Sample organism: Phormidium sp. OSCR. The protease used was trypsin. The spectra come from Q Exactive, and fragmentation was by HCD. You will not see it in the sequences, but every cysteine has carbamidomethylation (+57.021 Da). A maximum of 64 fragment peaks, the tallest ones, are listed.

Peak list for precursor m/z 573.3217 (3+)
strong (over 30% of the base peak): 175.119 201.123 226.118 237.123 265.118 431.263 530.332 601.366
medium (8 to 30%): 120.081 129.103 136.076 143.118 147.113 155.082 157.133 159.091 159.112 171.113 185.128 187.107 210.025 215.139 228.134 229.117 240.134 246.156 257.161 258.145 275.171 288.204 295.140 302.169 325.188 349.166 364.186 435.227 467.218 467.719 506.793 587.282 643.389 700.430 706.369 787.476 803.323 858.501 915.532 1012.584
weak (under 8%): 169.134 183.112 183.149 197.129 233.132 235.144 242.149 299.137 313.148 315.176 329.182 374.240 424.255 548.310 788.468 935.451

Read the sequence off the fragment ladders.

The neutral mass calculated from the precursor m/z 573.3217 and charge 3+ is 1716.943 Da.

y ions in order from the C-terminus, measured from water plus a proton (19.018):
y1 147.113: +128.095 = K
y2 275.171: +128.058 = Q
y3 374.240: +99.069 = V
y4 431.263: +57.023 = G
y5 530.332: +99.069 = V
y6 601.366: +71.034 = A
y7 700.430: +99.064 = V
y8 787.476: +87.046 = S
y9 858.501: +71.025 = A
y10 915.532: +57.031 = G
y11 1012.584: +97.052 = P
Step from the last y ion to MH+: 705.37 = a gap that this step does not resolve

b ions, from the N-terminus, starting at a proton (1.007):
b2 265.118: +264.111 = a gap that could be T + Y
b3 364.186: +99.068 = V
b4 435.227: +71.041 = A
b5 548.310: +113.083 = L/I
b7 706.369: +158.059 = a gap that could be A + S, or G + T

Together the steps give {264.111}VAL{158.059}PGASVAVGVQK, with each open stretch written as its mass. Any L could be I.

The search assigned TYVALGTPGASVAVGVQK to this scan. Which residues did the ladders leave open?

264.111: TY, 264.111 by calculation
158.059: GT, 158.069 by calculation
Whole peptide: calculated 1716.941 Da, measured 1716.943.

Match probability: 0.99
Ions assigned:
  147.113 y1
  275.171 y2
  374.240 y3
  431.263 y4
  530.332 y5
  601.366 y6
  700.430 y7
  787.476 y8
  858.501 y9
  915.532 y10
  1012.584 y11
  506.793 y11^2
  265.118 b2
  364.186 b3
  435.227 b4
  548.310 b5
  706.369 b7
  129.103 y1-18
  257.161 y2-18
  258.145 y2-17
  237.123 a2
  143.118 internal VA-28
  155.082 internal PG
  157.133 internal AL-28
  159.112 internal SV-28
  171.113 internal VA
  185.128 internal AL
  187.107 internal SV
  226.118 internal PGA
  228.134 internal VQ
  242.149 internal ALG
  313.148 internal GTPG
  329.182 internal ASVA
  136.076 imm(Y)